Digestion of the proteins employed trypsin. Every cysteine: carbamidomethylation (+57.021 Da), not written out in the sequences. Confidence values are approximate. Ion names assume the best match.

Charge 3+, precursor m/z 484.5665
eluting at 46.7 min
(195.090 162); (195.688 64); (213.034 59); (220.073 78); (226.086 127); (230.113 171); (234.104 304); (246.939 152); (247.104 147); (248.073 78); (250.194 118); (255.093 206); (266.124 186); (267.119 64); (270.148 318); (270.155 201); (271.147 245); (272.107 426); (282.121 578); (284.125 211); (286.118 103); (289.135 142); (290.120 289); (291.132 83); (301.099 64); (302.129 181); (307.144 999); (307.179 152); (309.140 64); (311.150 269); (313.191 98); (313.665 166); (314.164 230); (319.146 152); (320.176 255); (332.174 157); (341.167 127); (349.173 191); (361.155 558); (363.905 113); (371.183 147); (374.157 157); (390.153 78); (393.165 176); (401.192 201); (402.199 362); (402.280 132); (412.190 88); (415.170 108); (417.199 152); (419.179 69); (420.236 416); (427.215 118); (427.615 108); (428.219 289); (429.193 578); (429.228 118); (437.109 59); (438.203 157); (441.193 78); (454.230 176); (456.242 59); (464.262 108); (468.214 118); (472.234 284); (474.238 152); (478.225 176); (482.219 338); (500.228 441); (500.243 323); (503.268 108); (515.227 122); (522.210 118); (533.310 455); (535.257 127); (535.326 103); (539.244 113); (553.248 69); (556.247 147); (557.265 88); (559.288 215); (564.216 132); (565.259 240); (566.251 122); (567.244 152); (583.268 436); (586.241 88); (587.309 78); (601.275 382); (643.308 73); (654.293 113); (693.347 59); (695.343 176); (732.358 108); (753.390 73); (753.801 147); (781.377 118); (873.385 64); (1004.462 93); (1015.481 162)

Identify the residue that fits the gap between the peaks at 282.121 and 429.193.
Difference 147.072, in line with phenylalanine (F) (residue mass 147.068).

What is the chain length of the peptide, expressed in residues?
13 residues in total.

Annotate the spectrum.
195.090 = b2, 282.121 = b3, 289.135 = y2-H2O, 290.120 = y2-NH3, 307.144 = y2, 361.155 = internal SCL, 401.192 = a4, 417.199 = y7-H2O++, 429.193 = b4, 468.214 = y8-NH3++, 472.234 = a5, 474.238 = internal SCLI, 482.219 = b5-H2O, 500.228 = b5, 533.310 = y4, 583.268 = b6-H2O, 601.275 = b6, 654.293 = b7-H2O, 693.347 = y5

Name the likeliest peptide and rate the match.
{"HGSFATASCLICK": "very strong"}